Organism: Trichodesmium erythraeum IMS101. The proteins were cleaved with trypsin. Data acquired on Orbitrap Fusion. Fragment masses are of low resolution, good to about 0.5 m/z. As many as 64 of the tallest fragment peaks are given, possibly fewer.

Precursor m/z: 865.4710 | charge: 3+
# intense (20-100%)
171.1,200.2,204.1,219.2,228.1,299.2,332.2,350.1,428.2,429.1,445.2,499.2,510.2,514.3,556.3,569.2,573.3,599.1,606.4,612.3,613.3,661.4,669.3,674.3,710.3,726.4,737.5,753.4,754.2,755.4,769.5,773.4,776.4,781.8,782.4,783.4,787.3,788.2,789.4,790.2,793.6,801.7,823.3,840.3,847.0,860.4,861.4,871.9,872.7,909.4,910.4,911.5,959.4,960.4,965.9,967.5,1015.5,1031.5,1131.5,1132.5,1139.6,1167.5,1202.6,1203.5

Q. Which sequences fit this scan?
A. RNEVIGLQGTVGNLQNQVTQLQGK - very high, 99%

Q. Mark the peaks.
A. [(204.1, "y2"), (332.2, "y3"), (445.2, "y4"), (573.3, "y5"), (674.3, "y6"), (773.4, "y7"), (1015.5, "y9"), (499.2, "b4"), (612.3, "b5"), (669.3, "b6"), (782.4, "b7"), (910.4, "b8"), (967.5, "b9"), (1167.5, "b11"), (726.4, "b14++"), (1132.5, "b21++"), (556.3, "y5-NH3"), (1139.6, "a11"), (613.3, "b5 M+1"), (783.4, "b7 M+1")]